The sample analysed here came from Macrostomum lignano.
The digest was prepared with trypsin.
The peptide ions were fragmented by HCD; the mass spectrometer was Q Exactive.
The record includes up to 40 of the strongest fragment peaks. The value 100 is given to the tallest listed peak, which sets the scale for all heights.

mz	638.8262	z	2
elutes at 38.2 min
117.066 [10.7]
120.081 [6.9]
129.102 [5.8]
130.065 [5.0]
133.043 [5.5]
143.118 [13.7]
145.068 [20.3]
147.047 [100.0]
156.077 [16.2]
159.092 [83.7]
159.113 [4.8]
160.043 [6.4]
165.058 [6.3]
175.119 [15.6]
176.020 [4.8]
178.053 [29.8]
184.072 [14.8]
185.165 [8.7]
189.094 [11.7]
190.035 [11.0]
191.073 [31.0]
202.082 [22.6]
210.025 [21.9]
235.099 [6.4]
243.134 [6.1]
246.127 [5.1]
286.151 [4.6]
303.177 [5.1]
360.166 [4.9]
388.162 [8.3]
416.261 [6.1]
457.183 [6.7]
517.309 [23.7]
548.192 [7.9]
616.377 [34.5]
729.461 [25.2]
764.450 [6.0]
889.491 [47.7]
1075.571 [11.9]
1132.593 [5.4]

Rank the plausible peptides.
(+57.02)-SGWC(+57.02)IVTLQR - high

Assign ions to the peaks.
159.092 imm(W), 889.491 y(7), 616.377 y(5), 729.461 y(6), 517.309 y(4), 202.082 b(2), 175.119 y(1), 184.072 b(2)-H2O, 1075.571 y(8), 117.066 a(1), 388.162 b(3), 548.192 b(4), 416.261 y(3), 133.043 imm(C(cam)), 1132.593 y(9), 303.177 y(2), 360.166 a(3), 286.151 y(2)-NH3

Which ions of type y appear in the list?
y1, y2, y3, y4, y5, y6, y7, y8 and y9.

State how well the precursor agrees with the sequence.
The calculated value is m/z 638.8270, and the resulting error is -1.2 ppm.

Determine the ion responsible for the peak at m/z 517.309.
The peak at m/z 517.309 is the ion y(4), which here means the last 4 residues (TLQR), charge 1+.

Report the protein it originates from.
SCO-spondin (BOX15_Mlig000138g1, A0A267FNX5), residues 50 to 59 (not unique: other genes encoding it, 3).